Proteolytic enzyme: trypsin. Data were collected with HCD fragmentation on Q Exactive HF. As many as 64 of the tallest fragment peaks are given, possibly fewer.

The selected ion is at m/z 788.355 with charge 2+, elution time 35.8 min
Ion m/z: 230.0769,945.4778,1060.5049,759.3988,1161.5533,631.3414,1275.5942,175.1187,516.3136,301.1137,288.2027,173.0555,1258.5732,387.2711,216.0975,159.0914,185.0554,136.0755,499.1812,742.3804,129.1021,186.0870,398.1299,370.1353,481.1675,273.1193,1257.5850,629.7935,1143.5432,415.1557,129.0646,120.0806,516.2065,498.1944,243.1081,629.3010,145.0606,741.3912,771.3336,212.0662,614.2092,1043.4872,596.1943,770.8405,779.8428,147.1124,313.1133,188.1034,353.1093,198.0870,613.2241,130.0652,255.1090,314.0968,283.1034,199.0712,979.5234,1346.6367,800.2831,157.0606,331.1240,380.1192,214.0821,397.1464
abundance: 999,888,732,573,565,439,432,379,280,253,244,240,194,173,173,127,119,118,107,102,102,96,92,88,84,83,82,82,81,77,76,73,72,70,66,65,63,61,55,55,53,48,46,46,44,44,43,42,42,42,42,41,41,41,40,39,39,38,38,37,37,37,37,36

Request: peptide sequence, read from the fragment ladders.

The uncharged mass of the precursor at m/z 788.355 (2+) is 1574.695 Da.

Beginning at water plus a proton (19.018), read the y ions from the C-terminus:
y1 175.1187: +156.1009 = R
y2 288.2027: +113.0840 = L/I
y3 387.2711: +99.0684 = V
y4 516.3136: +129.0425 = E
y5 631.3414: +115.0278 = D
y6 759.3988: +128.0574 = Q
y7 945.4778: +186.0790 = W
y8 1060.5049: +115.0271 = D
y9 1161.5533: +101.0484 = T
y10 1275.5942: +114.0409 = N
y11 1346.6367: +71.0425 = A
MH+ - last y ion: 229.07 = possibly D + N

b series read N-terminus first; origin at a proton (1.007):
b2 173.0555: +172.0482 = possibly D + G
b3 230.0769: +57.0214 = G
b4 301.1137: +71.0368 = A
b5 415.1557: +114.0420 = N
b6 516.2065: +101.0508 = T

These singly charged ions give only part of the sequence: (172.0482 Da)GANTDWQDEVLR. Any L could be I.

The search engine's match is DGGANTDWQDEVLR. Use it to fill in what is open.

Gap 172.0482 -> DG (172.048)
Whole peptide: calculated 1574.696 Da, measured 1574.695.

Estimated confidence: confident
Annotated peaks:
175.1187: y1
288.2027: y2
387.2711: y3
516.3136: y4
631.3414: y5
759.3988: y6
945.4778: y7
1060.5049: y8
1161.5533: y9
1275.5942: y10
1346.6367: y11
173.0555: b2
230.0769: b3
301.1137: b4
415.1557: b5
516.2065: b6
741.3912: y6-H2O
1043.4872: y8-NH3
1143.5432: y9-H2O
1257.5850: y10-H2O
1258.5732: y10-NH3
629.3010: y10-H2O++
629.7935: y10-NH3++
212.0662: b3-H2O
283.1034: b4-H2O
397.1464: b5-H2O
398.1299: b5-NH3
498.1944: b6-H2O
499.1812: b6-NH3
613.2241: b7-H2O
614.2092: b7-NH3
800.2831: b8-NH3
145.0606: a2
273.1193: a4
779.8428: prec-NH3++
129.0646: int. GA
186.0870: int. AN
188.1034: int. NT-CO
198.0870: int. NT-H2O
216.0975: int. NT
243.1081: int. GAN
313.1133: int. NTD-H2O
331.1240: int. NTD
159.0914: Imm-W